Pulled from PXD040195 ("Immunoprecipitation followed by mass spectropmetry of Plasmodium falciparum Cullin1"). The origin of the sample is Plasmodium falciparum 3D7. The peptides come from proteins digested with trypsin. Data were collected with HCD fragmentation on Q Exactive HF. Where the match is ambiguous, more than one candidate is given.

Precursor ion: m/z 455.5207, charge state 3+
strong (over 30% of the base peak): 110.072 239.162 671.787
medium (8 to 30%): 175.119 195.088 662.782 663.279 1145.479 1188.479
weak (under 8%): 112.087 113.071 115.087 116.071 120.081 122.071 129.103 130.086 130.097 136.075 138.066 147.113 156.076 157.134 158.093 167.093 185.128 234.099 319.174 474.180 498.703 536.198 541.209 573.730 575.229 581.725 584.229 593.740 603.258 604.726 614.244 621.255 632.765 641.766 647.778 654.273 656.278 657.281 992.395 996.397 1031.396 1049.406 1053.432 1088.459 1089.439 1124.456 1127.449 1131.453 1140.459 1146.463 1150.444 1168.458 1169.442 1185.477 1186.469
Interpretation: HGSSSGSSSSYGQH (prob. 0.30)
Neutral mass: 1363.540 Da
Peaks accounted for: imm H = 110.072, imm Y = 136.075, y1-H2O = 138.066, y1 = 156.076, a2 = 167.093, b2 = 195.088, y10^2 = 498.703, b12^2 = 541.209, y13^2 = 614.244, y10 = 996.397